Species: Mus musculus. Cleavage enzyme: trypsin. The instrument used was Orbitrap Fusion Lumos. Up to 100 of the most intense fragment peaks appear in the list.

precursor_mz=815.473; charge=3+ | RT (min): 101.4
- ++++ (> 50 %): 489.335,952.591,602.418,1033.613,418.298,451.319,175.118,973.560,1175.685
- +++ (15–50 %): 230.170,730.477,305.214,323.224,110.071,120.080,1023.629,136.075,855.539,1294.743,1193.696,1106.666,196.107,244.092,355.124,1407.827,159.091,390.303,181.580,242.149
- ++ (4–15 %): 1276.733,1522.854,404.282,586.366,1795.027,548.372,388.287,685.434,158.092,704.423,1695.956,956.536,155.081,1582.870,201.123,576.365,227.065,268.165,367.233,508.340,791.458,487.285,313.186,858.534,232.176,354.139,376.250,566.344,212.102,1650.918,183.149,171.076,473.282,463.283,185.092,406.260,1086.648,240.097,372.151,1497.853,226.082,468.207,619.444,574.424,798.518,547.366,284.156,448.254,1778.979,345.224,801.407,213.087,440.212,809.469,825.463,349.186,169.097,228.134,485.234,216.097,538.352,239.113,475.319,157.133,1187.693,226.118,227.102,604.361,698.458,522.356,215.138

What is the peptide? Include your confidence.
{"[TMTpro]-LALQQDLTSM[Oxidation]APGLVIQAVR": "very likely"}

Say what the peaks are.
y1 (175.118), y3 (345.224), y4 (473.282), y5 (586.366), y6 (685.434), y7 (798.518), y8 (855.539), y9 (952.591), y10 (1023.629), b1 (418.298), b2 (489.335), b3 (602.418), b4 (730.477), b5 (858.534), b6 (973.560), b7 (1086.648), b8 (1187.693), y1-NH3 (158.092), y11-CH4SO (1106.666), y12-CH4SO (1193.696), y13-CH4SO (1294.743), y14-CH4SO (1407.827), y15-CH4SO (1522.854), y16-CH4SO (1650.918), y17-CH4SO (1778.979), b6-NH3 (956.536), b13-CH4SO (1582.870), b14-CH4SO (1695.956), b15-CH4SO (1795.027), a1 (390.303), a3 (574.424), parent-H2O^3 (809.469), APG internal (226.118), PGL internal (268.165), ALQ internal (313.186), PGLV internal (367.233), QQD internal (372.151), LQQD internal (485.234), cleaved tag (305.214)